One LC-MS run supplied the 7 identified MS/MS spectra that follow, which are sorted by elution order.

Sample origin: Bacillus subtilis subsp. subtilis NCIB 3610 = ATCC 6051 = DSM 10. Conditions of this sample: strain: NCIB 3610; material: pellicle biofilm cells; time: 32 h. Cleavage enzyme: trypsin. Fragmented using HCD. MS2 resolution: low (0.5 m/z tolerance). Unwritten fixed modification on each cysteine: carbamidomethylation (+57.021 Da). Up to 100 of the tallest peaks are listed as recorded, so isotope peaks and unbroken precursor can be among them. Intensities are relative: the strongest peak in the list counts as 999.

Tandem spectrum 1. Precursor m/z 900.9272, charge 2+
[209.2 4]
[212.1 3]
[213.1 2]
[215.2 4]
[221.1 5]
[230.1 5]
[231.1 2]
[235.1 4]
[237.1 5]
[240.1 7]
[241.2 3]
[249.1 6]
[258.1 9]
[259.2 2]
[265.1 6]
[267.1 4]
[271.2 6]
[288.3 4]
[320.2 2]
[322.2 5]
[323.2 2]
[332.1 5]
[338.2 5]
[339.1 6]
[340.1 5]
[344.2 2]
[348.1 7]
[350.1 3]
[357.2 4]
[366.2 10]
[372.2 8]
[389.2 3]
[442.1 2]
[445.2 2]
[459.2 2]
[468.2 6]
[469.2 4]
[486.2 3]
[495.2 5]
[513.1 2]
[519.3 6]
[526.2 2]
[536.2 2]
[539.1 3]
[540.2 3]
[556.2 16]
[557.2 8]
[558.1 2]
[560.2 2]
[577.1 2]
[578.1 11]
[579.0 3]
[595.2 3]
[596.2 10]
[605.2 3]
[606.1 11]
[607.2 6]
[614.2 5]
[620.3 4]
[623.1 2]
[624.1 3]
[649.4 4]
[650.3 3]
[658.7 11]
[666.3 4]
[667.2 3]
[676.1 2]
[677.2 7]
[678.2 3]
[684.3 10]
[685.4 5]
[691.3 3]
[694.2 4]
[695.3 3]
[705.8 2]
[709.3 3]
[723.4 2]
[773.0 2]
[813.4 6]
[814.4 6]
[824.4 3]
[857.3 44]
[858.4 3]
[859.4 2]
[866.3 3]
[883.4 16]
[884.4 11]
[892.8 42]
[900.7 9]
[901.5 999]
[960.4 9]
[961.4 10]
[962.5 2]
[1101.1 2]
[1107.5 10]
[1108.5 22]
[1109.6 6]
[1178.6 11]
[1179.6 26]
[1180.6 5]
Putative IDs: {"QEVEHAFFEQPHFR": "almost certain, 99%"}
Peak annotations:
- 322.2: y2
- 459.2: y3
- 556.2: y4
- 684.3: y5
- 813.4: y6
- 960.4: y7
- 1107.5: y8
- 1178.6: y9
- 258.1: b2
- 357.2: b3
- 486.2: b4
- 623.1: b5
- 694.2: b6
- 442.1: y3-NH3
- 539.1: y4-NH3
- 240.1: b2-H2O
- 339.1: b3-H2O
- 468.2: b4-H2O
- 605.2: b5-H2O
- 606.1: b5-NH3
- 677.2: b6-NH3
- 824.4: b7-NH3
- 230.1: a2
- 595.2: a5
- 892.8: parent-NH3^2
- 557.2: y4 M+1
- 678.2: b6-NH3 M+1
- 685.4: y5 M+1

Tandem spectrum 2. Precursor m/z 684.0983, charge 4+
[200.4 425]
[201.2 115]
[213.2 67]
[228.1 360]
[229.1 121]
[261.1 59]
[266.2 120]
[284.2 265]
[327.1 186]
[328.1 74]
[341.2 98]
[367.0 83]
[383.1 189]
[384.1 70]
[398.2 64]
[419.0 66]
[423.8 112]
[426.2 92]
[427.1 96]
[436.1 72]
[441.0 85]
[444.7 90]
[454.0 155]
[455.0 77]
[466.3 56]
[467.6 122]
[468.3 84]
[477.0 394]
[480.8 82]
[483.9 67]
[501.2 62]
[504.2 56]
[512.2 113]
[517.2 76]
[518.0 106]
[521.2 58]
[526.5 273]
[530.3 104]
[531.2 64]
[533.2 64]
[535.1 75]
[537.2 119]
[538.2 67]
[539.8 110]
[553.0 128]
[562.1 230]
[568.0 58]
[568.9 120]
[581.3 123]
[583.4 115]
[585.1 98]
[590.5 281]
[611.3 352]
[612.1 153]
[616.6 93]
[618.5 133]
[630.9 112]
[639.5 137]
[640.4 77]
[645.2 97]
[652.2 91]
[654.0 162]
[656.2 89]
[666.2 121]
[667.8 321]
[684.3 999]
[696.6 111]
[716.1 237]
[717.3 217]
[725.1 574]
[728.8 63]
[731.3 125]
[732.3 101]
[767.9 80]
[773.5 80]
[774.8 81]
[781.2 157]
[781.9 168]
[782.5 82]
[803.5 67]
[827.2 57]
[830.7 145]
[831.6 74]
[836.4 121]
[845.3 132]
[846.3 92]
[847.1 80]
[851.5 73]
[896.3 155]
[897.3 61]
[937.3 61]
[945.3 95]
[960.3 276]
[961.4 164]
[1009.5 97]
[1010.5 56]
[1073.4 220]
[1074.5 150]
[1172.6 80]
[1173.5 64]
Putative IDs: {"NIVAYHEGGHTVIGLVLDEADM[Oxidation]VHK": "almost certain, 99%"}
Peak annotations:
- 284.2: y2
- 383.1: y3
- 530.3: y4
- 645.2: y5
- 716.1: y6
- 845.3: y7
- 960.3: y8
- 1073.4: y9
- 1172.6: y10
- 228.1: b2
- 327.1: b3
- 398.2: b4
- 539.8: b10^2
- 590.5: b11^2
- 696.6: b13^2
- 781.2: b15^2
- 512.2: y4-H2O
- 725.1: b14^2 or y20^3
- 1009.5: b19^2 or y19-H2O^2
- 384.1: y3 M+1
- 846.3: y7 M+1
- 961.4: y8 M+1
- 1074.5: y9 M+1
- 1173.5: y10 M+1

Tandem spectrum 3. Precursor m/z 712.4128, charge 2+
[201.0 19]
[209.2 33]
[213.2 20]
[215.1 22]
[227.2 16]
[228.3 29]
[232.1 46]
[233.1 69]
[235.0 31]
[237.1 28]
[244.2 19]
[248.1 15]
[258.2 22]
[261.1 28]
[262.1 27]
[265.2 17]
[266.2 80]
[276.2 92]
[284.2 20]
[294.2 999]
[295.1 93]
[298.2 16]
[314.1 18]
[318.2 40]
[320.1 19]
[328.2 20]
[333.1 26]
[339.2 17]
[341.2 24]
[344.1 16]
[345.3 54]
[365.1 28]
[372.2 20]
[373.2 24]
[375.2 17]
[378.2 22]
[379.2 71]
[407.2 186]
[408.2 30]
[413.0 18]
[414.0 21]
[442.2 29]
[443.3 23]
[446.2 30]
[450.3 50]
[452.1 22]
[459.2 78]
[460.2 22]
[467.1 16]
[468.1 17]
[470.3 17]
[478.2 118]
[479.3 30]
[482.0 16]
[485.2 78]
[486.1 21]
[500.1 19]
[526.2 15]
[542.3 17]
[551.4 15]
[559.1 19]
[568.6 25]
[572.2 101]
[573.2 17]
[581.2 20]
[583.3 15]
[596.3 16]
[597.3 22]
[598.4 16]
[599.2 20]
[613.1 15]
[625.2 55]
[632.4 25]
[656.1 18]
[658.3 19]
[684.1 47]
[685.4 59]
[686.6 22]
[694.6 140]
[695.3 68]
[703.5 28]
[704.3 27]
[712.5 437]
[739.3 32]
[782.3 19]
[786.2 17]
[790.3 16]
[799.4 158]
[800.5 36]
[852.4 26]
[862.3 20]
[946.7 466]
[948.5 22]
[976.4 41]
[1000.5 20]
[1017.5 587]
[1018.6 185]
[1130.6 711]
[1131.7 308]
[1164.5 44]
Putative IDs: {"GHVIAFNILNIGR": "almost certain, 99%"}
Peak annotations:
- 232.1: y2
- 345.3: y3
- 459.2: y4
- 572.2: y5
- 685.4: y6
- 799.4: y7
- 946.7: y8
- 1017.5: y9
- 1130.6: y10
- 294.2: b3
- 407.2: b4
- 478.2: b5
- 625.2: b6
- 739.3: b7
- 852.4: b8
- 215.1: y2-NH3
- 328.2: y3-NH3
- 442.2: y4-NH3
- 1000.5: y9-NH3
- 276.2: b3-H2O
- 948.5: b9-NH3
- 266.2: a3
- 379.2: a4
- 450.3: a5
- 408.2: b4 M+1
- 479.3: b5 M+1
- 573.2: y5 M+1
- 686.6: y6 M+1
- 800.5: y7 M+1
- 1018.6: y9 M+1
- 1131.7: y10 M+1

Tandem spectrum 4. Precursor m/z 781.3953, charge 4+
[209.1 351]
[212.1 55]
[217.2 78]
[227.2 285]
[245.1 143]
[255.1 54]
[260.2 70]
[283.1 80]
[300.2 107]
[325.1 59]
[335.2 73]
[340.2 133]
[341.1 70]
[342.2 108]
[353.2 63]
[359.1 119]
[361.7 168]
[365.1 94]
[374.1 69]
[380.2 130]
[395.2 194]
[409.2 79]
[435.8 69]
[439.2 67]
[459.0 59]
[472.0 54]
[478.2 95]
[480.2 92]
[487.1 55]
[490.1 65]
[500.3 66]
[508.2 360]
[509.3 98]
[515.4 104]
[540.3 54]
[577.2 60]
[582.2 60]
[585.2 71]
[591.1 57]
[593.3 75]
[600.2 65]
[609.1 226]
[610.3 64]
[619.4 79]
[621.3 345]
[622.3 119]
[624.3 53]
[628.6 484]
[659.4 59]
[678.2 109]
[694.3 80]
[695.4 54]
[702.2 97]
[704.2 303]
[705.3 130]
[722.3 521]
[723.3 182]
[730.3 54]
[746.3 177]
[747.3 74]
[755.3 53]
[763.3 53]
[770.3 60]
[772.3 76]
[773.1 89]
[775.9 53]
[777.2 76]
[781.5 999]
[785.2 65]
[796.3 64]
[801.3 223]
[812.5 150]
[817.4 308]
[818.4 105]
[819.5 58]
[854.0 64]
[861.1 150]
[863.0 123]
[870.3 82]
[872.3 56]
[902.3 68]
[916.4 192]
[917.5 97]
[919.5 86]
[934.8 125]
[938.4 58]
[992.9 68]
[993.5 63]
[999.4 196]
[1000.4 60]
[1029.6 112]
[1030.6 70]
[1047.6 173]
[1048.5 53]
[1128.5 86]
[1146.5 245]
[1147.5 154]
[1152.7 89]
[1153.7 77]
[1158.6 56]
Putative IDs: {"HAGELLTPPGKDEMDEFPELVAHTFTIK": "almost certain, 98%"}
Peak annotations:
- 260.2: y2
- 746.3: y6
- 817.4: y7
- 1029.6: y9
- 1158.6: y10
- 628.6: y11^2
- 1152.7: y20^2
- 209.1: b2
- 395.2: b4
- 621.3: b6
- 722.3: b7
- 361.7: b7^2
- 796.3: b15^2
- 861.1: b16^2
- 1047.6: b19^2
- 508.2: b5 or y4
- 801.3: b8-H2O or y21^3
- 916.4: y8 or b9
- 622.3: b6 M+1
- 723.3: b7 M+1
- 747.3: y6 M+1
- 818.4: y7 M+1
- 1030.6: y9 M+1

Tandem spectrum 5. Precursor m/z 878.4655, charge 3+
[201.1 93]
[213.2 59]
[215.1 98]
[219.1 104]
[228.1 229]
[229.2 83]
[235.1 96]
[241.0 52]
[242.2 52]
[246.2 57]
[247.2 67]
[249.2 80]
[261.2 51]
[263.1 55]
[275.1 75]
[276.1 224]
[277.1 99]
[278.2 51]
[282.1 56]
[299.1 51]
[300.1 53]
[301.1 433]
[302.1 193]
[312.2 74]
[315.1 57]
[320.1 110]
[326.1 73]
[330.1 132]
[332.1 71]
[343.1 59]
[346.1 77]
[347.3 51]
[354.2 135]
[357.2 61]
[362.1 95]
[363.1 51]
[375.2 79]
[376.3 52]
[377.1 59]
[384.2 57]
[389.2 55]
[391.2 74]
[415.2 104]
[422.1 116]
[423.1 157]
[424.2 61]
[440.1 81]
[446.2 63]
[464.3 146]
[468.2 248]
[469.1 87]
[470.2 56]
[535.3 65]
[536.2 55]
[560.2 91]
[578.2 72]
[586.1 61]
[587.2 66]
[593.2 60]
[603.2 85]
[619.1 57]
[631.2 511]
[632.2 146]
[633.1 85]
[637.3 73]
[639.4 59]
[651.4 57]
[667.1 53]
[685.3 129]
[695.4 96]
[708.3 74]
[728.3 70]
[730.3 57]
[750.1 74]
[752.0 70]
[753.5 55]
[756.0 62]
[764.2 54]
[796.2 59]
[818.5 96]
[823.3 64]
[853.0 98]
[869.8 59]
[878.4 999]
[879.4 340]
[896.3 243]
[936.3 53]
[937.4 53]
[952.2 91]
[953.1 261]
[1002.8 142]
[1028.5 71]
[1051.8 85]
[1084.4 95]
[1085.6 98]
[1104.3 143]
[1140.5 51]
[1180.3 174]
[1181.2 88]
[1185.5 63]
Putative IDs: {"[Gln->pyro-Glu]-QELNYVLSNSLGFGGHNATLIFKK": "almost certain, 99%"}
Peak annotations:
- 275.1: y2
- 535.3: y4
- 1185.5: y11
- 667.1: y12^2
- 695.4: y13^2
- 752.0: y14^2
- 896.3: y17^2
- 1140.5: y21^2
- 241.0: b2
- 354.2: b3
- 468.2: b4
- 631.2: b5
- 730.3: b6
- 651.4: b12^2
- 753.5: b14^2
- 1180.3: b22^2
- 326.1: a3
- 469.1: b4 M+1
- 632.2: b5 M+1

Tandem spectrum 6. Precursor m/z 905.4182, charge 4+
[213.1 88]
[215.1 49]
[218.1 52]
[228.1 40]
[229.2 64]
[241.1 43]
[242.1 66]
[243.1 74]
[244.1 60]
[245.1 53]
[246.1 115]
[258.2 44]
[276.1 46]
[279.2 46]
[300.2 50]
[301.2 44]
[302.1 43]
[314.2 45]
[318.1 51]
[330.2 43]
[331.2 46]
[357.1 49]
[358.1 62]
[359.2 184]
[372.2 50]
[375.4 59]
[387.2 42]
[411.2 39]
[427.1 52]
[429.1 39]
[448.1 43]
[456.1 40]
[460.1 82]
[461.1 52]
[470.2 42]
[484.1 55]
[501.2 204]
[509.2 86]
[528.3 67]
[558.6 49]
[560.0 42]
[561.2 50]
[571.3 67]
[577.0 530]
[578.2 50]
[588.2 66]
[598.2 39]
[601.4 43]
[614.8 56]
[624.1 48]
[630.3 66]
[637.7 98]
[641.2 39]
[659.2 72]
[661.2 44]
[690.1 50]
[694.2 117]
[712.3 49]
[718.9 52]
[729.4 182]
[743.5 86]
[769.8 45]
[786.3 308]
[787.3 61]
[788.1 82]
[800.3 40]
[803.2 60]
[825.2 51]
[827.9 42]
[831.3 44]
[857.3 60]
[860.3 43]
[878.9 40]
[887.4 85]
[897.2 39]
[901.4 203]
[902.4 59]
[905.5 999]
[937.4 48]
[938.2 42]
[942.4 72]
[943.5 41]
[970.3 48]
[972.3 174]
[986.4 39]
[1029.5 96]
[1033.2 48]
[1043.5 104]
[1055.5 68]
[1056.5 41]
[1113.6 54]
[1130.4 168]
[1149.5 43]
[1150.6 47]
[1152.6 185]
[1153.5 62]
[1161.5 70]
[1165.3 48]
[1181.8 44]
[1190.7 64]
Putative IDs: {"EAGNDEAHLMDEDFVEALEYGMPPTGGLGIGIDR": "highly likely, 90%"}
Peak annotations:
- 460.1: y4
- 630.3: y6
- 743.5: y7
- 800.3: y8
- 857.3: y9
- 429.1: y9^2
- 1055.5: y11
- 1152.6: y12
- 577.0: y12^2
- 788.1: b14^2
- 470.2: b5-NH3
- 598.2: b6-H2O
- 1056.5: y11 M+1
- 1153.5: y12 M+1

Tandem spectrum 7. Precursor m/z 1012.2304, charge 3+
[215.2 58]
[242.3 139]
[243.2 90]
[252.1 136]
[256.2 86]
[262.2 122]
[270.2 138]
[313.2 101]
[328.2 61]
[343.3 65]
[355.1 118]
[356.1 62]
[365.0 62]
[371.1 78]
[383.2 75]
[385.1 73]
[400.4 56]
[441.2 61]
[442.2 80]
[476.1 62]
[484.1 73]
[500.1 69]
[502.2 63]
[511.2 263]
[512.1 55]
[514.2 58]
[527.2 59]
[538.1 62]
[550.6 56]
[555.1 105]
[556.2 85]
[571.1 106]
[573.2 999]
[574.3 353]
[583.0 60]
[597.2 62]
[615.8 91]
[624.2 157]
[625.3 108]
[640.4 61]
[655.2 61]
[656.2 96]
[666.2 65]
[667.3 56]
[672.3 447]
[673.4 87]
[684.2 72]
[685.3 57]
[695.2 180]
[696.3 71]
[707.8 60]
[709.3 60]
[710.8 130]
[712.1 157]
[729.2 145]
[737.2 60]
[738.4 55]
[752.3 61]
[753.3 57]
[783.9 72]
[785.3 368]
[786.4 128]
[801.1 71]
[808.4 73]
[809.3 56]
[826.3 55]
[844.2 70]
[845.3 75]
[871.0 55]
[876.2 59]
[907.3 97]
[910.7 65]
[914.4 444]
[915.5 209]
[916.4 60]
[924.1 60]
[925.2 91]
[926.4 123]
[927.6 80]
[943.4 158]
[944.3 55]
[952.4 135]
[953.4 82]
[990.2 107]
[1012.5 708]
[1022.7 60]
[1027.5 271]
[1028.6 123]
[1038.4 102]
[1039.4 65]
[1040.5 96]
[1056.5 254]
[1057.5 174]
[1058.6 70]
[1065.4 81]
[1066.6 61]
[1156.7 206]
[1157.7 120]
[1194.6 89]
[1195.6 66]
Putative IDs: {"ATTVENLDVIPATIQLAGAEIELVPTISR": "almost certain, 99%"}
Peak annotations:
- 262.2: y2
- 476.1: y4
- 573.2: y5
- 672.3: y6
- 785.3: y7
- 914.4: y8
- 1027.5: y9
- 514.2: y9^2
- 1156.7: y10
- 990.2: y19^2
- 502.2: b5
- 729.2: b7
- 844.2: b8
- 943.4: b9
- 1056.5: b10
- 783.9: b15^2
- 355.1: b4-H2O
- 484.1: b5-H2O
- 826.3: b8-H2O
- 926.4: b9-NH3
- 1038.4: b10-H2O
- 710.8: b14-H2O^2
- 574.3: y5 M+1
- 673.4: y6 M+1
- 786.4: y7 M+1
- 915.5: y8 M+1
- 944.3: b9 M+1
- 1028.6: y9 M+1
- 1057.5: b10 M+1
- 1157.7: y10 M+1